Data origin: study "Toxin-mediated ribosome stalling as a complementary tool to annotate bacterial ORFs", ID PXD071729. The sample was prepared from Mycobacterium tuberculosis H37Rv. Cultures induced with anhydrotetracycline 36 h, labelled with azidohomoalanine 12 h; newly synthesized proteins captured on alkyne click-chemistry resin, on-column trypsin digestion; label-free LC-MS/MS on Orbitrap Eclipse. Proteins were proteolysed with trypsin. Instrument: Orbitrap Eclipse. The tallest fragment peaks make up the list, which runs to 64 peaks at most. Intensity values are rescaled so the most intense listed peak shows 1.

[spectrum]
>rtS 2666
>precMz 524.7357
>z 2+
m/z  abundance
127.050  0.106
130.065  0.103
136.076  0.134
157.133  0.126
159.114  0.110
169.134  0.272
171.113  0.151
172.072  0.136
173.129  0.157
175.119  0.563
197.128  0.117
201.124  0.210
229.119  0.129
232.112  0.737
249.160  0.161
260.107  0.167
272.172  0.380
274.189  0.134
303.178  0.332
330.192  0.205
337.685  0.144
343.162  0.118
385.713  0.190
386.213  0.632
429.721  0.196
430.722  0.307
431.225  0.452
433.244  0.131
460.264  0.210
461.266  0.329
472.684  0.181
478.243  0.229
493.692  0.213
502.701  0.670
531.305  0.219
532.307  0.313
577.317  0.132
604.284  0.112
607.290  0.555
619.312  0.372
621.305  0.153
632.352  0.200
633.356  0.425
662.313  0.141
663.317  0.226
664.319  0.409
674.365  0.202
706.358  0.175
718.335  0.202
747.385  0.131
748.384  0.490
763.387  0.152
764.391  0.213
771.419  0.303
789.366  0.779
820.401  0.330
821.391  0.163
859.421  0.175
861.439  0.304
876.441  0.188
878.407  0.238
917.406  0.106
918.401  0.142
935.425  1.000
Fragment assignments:
m/z 175.119: y1
m/z 232.112: a2
m/z 260.107: b2
m/z 303.178: y3
m/z 604.284: y5
m/z 789.366: y7
Best hit: C(cam)VANWDGAR - 0.99
PTMs: carbamidomethylation on C1; Formula: C43H65N15O14S; Theoretical neutral mass: 1047.4556 Da; Precursor error: +1.2 ppm; Share of listed intensity explained: 16%; Bond coverage: 4 of 8; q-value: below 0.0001; From protein: Ribosomal RNA small subunit methyltransferase E (rsmE, P9WGX1); Location: 114-122; Species: Mycobacterium tuberculosis
Looks chimeric with: IDNVETMAR (2+, m/z 524.76): b2 229.119, b3 343.162, y4 478.243, y5 607.290, y6 706.358, y7 820.401, y8 935.425